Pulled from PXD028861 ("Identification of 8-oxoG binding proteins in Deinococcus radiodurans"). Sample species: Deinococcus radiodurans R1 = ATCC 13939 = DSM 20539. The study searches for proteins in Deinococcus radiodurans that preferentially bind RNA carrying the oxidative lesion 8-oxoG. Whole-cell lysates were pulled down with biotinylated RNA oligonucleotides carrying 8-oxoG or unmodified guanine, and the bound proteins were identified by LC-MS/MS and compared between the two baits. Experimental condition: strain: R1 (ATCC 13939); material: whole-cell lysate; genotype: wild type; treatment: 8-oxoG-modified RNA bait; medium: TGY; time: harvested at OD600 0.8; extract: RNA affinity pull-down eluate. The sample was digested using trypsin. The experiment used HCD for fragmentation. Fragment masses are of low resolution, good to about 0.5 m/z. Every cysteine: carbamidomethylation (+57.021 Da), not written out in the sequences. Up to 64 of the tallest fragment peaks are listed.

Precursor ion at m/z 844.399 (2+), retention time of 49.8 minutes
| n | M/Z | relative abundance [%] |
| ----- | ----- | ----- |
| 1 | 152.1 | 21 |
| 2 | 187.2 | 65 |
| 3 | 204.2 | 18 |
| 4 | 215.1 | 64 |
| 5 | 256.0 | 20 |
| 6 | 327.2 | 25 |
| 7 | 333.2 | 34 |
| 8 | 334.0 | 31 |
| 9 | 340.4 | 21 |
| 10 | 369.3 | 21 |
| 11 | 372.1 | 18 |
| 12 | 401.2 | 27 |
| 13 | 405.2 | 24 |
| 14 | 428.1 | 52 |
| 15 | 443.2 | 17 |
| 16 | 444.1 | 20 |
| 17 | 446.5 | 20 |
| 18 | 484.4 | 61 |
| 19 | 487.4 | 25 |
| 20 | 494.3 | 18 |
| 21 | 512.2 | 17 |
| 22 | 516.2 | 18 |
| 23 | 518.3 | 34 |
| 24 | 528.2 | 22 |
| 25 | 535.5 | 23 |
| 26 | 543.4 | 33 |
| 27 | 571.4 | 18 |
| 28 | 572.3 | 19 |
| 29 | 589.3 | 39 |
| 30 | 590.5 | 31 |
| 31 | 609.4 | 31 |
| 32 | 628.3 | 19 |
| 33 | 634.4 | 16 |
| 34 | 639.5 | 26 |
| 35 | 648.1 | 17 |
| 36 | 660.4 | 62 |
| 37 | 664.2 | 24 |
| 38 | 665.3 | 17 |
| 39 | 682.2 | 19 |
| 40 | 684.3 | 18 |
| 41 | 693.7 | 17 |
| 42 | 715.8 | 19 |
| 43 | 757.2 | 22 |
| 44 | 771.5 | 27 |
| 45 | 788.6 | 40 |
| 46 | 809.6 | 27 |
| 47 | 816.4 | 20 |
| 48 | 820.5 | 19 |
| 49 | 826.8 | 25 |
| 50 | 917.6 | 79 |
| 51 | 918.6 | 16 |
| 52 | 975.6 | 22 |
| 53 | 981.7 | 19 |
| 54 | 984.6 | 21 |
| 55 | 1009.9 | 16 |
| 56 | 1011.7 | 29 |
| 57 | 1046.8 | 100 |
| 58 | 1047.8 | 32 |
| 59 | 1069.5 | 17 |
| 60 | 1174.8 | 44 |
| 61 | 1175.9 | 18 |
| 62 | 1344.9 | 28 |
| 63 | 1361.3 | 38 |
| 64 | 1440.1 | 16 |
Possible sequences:
* DVLDAQEEQAAGQSAR (confidence 99%)
Chemical formula: C67H110N22O29 | Precursor neutral mass: 1686.783 Da | Termini: one end was not made by the enzyme | Stretches of unproven order: D1-V2, L3-D4, G12-Q13, S14-R16
Peak identities: {"1046.8": "y10", "917.6": "y9", "187.2": "a2", "215.1": "b2", "660.4": "y7", "1174.8": "y11", "788.6": "y8", "589.3": "y6", "518.3": "y5", "333.2": "y3", "1047.8": "y10+i", "771.5": "b7", "572.3": "y6-NH3", "571.4": "y6-H2O", "1175.9": "y11+i", "443.2": "b4", "918.6": "y9+i"}